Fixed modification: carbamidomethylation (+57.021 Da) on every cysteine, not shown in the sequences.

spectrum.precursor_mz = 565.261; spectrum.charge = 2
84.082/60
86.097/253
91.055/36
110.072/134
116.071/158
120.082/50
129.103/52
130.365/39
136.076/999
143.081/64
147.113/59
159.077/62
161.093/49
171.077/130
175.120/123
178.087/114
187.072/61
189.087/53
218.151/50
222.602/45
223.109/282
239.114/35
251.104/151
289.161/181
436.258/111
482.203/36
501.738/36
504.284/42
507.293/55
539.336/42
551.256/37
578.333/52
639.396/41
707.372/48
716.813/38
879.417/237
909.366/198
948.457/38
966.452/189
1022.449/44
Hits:
- YSGDEAAFAAK: 0.99
Modifications: none | Formula: C50H72N12O18 | Monoisotopic mass: 1128.5088 Da | Intensity explained: 56% | Backbone bonds with an ion: 8 of 10 | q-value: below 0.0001 | From protein: DUF967 domain-containing protein (BJF96_g778, A0A2J8DPP8) | Precursor neutral mass: 1128.507 Da | Order not shown by the fragments: G3-D4, F8-A9
Ions assigned:
y1: 147.113
y2: 218.151
y4: 436.258
y5: 507.293
y6: 578.333
y7: 707.372
y9: 879.417
y10: 966.452
b2: 251.104
y1-18: 129.103
y10-18: 948.457
a2: 223.109
AA internal: 143.081
imm(K-17): 84.082
imm(F): 120.082
imm(Y): 136.076

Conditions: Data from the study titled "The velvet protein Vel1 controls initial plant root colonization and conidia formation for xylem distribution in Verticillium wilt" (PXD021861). Sample species: Verticillium dahliae JR2. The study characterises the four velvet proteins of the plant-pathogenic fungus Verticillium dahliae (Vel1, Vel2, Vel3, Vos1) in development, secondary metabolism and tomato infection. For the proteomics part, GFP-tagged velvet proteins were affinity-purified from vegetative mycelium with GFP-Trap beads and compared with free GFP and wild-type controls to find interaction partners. The sample: strain: JR2; material: mycelium; medium: potato dextrose medium; time: 72 h growth; extract: GFP-Trap affinity pull-down. Digestion protease: trypsin. Analysis was carried out on Q Exactive HF. Fragment m/z values are singly charged equivalents where a charge could be assigned, and as recorded otherwise.